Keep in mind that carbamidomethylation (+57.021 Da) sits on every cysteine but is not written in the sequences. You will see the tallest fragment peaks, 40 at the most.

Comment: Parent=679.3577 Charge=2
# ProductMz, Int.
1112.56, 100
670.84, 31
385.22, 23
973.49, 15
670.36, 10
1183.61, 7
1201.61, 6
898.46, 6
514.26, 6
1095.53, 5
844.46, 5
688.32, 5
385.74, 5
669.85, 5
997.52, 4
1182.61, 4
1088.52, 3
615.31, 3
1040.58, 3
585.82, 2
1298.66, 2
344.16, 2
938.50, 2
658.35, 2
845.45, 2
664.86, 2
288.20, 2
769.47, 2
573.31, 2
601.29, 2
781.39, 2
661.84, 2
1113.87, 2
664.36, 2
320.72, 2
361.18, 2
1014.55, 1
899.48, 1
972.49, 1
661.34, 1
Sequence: RIDESSPLVDAR
Posterior probability: 0.99
Precursor error: +0.8 ppm | Share of listed intensity explained: 82% | Cleavages seen: 10 of 11 | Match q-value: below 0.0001 | Organism: Myxococcus xanthus | Order not shown by the fragments: P7-L8
Peak identities: 361.18 -> y3+; 844.46 -> y8+; 973.49 -> y9+; 1088.52 -> y10+; 1201.61 -> y11+; 385.22 -> b3+; 514.26 -> b4+; 601.29 -> b5+; 688.32 -> b6+; 898.46 -> b8+; 997.52 -> b9+; 1112.56 -> b10+; 1183.61 -> b11+; 344.16 -> y3-NH3+; 1095.53 -> b10-NH3+; 670.36 -> precursor-H2O++; 670.84 -> precursor-NH3++

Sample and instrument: Taxonomy: Myxococcus xanthus DK 1622. The study asks how the phosphorylated single-domain response regulator EpsW activates exopolysaccharide biosynthesis in Myxococcus xanthus. It compares whole-cell proteomes of an epsW deletion mutant and wild type, and uses MiniTurbo proximity labelling (mTurbo-EpsW versus an sfGFP-mTurbo control) in wild type, difE and difD difG mutant backgrounds to find EpsW interaction partners. Cells grown exponentially in 1% CTT broth; whole-cell SLS lysis, trypsin digest and DIA, or biotin labelling, streptavidin pull-down and on-bead digest with DDA; nanoLC C18, Orbitrap Exploris 480, HCD. Sample details: strain: DK1622 background; material: cells. enzyme=trypsin. Spectra were acquired by HCD fragmentation; the instrument was Orbitrap Exploris 480.